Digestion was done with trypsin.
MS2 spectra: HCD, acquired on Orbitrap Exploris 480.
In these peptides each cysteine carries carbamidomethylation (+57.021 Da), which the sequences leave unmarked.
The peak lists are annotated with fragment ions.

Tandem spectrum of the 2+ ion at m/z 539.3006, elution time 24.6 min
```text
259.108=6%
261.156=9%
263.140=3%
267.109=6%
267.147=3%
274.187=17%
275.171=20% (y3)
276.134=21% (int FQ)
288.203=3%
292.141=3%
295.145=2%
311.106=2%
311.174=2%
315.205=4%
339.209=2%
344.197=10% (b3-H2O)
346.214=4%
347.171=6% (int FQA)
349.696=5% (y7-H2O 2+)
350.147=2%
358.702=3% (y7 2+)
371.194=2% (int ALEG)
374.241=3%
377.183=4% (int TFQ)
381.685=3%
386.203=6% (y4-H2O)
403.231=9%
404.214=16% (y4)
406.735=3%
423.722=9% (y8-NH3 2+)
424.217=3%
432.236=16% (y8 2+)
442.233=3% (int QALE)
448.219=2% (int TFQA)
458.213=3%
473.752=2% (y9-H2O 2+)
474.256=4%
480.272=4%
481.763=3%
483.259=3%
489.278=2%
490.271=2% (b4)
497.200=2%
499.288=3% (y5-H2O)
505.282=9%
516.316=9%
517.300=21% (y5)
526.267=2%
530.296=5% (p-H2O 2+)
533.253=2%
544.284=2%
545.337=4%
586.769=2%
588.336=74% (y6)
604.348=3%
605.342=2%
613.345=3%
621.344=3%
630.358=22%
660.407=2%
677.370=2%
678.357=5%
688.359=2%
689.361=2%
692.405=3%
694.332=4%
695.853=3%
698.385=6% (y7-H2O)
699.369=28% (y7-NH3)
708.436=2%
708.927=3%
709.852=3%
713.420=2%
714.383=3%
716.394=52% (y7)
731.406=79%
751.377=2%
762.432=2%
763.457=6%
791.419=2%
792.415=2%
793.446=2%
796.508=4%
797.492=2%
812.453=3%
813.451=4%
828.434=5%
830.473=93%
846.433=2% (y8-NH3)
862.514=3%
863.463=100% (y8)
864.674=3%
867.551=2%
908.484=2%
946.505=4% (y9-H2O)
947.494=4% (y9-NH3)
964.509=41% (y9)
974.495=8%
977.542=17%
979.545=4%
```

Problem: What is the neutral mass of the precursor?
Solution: Evaluating 2 × (m/z − 1.00728) gives 1076.587 Da.

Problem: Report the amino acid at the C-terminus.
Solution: Lysine (K)

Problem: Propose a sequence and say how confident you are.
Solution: LTFQALEGAK [secure]

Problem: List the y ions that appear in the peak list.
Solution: y3, y4, y5, y6, y7, y8 and y9.

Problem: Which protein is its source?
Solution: Methionine--tRNA ligase (metG, Q1D8K2), residues 511 to 520.

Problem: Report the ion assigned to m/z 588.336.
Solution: m/z 588.336 = y6; the last 6 residues (ALEGAK), charge 1+.